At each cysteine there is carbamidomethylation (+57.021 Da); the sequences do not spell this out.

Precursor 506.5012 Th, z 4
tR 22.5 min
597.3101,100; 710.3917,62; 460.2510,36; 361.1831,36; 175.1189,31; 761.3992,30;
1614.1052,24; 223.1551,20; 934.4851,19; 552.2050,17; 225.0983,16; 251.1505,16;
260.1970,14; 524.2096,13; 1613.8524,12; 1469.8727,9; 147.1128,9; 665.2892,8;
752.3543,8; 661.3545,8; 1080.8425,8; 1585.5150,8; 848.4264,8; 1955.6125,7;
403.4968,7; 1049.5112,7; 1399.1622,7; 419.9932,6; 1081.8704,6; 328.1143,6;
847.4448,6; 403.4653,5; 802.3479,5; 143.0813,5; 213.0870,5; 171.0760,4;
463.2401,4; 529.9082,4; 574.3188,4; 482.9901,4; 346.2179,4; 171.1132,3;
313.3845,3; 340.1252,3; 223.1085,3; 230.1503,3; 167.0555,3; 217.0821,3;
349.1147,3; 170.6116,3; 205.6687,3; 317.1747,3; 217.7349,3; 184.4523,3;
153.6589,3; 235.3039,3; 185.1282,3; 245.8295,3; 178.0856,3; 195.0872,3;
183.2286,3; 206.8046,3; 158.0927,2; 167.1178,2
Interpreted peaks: 158.0927 -> y1-NH3, 171.1132 -> b3-NH3²⁺, 175.1189 -> y1, 213.0870 -> int PD, 217.0821 -> int TD, 223.1551 -> int HL-CO, 225.0983 -> int SH, 230.1503 -> int KT, 251.1505 -> int HL, 328.1143 -> int PDD, 340.1252 -> int DSH, 361.1831 -> y3, 460.2510 -> y4, 552.2050 -> int PDDSH, 574.3188 -> b5, 597.3101 -> y5, 661.3545 -> b6, 665.2892 -> int PDDSHL, 710.3917 -> y6, 847.4448 -> y7, 934.4851 -> y8, 1049.5112 -> y9
First choice: KKTDTSTPDDSHLHVGER 0.99
Elemental formula: C83H135N27O32; Matched intensity: 61%; Backbone bonds with an ion: 10 of 17; Species: Schistosoma mansoni; Precursor neutral mass: 2021.976 Da

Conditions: The sample material stems from Schistosoma mansoni. The peptides come from proteins digested with trypsin.